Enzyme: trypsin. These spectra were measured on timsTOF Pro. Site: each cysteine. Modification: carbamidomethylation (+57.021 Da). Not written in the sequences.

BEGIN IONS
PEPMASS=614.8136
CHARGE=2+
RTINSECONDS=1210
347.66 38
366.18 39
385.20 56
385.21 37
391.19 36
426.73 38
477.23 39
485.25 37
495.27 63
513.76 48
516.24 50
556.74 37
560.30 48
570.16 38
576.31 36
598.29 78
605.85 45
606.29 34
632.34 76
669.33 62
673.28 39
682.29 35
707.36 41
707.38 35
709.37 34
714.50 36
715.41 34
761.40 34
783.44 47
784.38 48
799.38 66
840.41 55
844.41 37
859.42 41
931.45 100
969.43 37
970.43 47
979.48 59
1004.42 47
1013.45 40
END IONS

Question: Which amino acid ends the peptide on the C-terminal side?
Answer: It is lysine (K).

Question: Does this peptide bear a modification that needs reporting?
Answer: No.

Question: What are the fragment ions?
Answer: y5 560.30 | y6 707.38 | y7 844.41 | y8 931.45 | b4 385.21 | b6 669.33 | b9 969.43 | y9-H2O++ 513.76 | precursor-NH3++ 606.29

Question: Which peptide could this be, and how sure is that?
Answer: PSISHFGENIK, 0.99

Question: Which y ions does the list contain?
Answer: y5, y6, y7 and y8.

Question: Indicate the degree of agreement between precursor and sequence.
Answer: We calculate m/z 614.8197, so the error is -9.9 ppm.